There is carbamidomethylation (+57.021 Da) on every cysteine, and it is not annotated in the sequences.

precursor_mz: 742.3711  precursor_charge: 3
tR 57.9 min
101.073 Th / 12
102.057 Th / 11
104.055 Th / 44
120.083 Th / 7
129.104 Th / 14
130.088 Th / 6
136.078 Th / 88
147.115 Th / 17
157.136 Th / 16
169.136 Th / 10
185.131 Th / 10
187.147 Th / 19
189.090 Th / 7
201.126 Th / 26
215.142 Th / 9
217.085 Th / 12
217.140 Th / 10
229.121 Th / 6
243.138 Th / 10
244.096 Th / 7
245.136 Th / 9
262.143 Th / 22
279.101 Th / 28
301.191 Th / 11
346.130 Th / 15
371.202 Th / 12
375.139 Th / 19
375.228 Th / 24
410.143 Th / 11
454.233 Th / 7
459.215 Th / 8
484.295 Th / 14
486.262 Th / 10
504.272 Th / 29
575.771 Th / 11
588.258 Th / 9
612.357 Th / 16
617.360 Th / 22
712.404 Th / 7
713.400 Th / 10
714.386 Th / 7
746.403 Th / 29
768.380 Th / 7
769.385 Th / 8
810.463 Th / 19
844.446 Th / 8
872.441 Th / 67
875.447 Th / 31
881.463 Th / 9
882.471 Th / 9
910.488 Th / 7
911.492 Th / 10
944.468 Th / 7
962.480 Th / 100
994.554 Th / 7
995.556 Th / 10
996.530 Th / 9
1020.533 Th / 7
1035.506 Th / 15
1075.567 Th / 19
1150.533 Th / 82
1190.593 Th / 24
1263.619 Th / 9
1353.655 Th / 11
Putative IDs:
1) LRVDQEMYDISEEIELDK, 99%
Modified residues: none
Elemental formula: C95H153N23O36S
Calculated monoisotopic mass: 2224.0569 Da
Intensity explained: 78%
Bonds covered: 14 of 17
Protein: UvrABC system protein A (uvrA, A0AAW9JU16)
Location: 179-196
Matched peaks:
y1: 147.115
y2: 262.143
y3: 375.228
y4: 504.272
y5: 617.360
y6: 746.403
y7: 875.447
y8: 962.480
y9: 1075.567
y10: 1190.593
y11: 1353.655
b4: 484.295
b5: 612.357
b6^2+: 371.202
b7: 872.441
b8: 1035.506
b9: 1150.533
b9^2+: 575.771
b10: 1263.619
y1-H2O: 129.104
y1-NH3: 130.088
y4-H2O: 486.262
y8-H2O: 944.468
a7: 844.446
internal SE-CO: 189.090
internal IS: 201.126
internal EI-CO: 215.142
internal SE: 217.085
internal DI: 229.121
internal EI: 243.138
internal DQ: 244.096
internal YD: 279.101
internal SEE: 346.130
internal MYD: 410.143
internal ISEE: 459.215
Imm-Q: 101.073
Imm-E: 102.057
Imm-M: 104.055
Imm-Y: 136.078

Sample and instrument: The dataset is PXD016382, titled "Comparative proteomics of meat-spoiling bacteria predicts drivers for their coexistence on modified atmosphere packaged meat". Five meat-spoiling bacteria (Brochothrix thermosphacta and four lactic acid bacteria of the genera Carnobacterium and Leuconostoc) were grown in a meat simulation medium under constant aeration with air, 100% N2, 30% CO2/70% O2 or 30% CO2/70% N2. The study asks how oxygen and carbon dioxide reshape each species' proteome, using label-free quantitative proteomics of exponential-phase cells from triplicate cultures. Digestion was done with trypsin. Instrument and fragmentation method: Q Exactive HF-X, HCD.